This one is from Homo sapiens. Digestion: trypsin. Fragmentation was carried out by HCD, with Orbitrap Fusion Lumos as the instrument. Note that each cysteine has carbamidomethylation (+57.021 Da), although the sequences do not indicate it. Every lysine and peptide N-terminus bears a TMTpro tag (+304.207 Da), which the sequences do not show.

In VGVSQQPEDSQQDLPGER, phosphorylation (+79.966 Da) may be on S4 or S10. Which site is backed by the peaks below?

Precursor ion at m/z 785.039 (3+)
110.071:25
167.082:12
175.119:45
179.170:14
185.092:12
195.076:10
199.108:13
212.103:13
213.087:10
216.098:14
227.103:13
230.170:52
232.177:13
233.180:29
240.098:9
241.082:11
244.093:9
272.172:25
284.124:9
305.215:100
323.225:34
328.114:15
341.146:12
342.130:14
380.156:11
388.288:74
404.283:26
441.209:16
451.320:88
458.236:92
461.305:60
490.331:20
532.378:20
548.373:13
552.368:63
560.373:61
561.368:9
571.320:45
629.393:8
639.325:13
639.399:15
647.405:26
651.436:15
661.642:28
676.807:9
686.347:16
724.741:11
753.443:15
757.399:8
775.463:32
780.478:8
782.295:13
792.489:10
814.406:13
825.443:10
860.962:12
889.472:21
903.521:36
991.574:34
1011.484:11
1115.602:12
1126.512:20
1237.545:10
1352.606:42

For b4+ at 647.405, b5+ at 775.463 and b6+ at 903.521, S10 gives a match and placement on S4 gives none. Modification site S10, peptide VGVSQQPEDS(+79.97)QQDLPGER.

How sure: firm
Peak annotations: 175.119 y1+, 284.124 internal-PGE, 305.215 cleaved tag, 342.130 internal-PED, 404.283 b1+, 441.209 y4-NH3+, 458.236 y4+, 461.305 b2+, 532.378 a3+, 560.373 b3+, 571.320 y5+, 629.393 b4-H2O+, 647.405 b4+, 676.807 y12-H3PO4++, 686.347 y6+, 775.463 b5+, 814.406 y7+, 903.521 b6+, 1011.484 y9-H3PO4+, 1126.512 y10-H3PO4+, 1352.606 y12-H3PO4+